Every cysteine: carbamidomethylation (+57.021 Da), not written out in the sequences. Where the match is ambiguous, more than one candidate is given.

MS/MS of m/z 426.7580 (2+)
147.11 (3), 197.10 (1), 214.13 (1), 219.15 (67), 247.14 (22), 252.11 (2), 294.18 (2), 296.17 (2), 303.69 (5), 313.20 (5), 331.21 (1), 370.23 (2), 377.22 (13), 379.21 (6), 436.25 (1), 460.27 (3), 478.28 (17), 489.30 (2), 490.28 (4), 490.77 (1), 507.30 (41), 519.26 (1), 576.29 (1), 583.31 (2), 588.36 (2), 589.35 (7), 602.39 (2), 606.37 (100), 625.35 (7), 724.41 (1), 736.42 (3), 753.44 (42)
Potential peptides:
1. VFVGRFK	99%
Molecular formula: C42H65N11O8; Precursor mass error: -0.4 ppm; Intensity explained: 86%; Observed mass: 851.501 Da
Fragment annotation:
147.11: y1
214.13: int GR
219.15: a2
247.14: b2
294.18: y2
303.69: y5++
313.20: int VGR
377.22: y6++
460.27: int FVGR
490.28: y4-NH3
507.30: y4
589.35: y5-NH3
606.37: y5
736.42: y6-NH3
753.44: y6

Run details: The study's record names Homo sapiens and Mus musculus. The sample: genotype: JMJD5 catalytically dead mutant. The proteins underwent trypsin digestion. Setup: Orbitrap Fusion Lumos, HCD.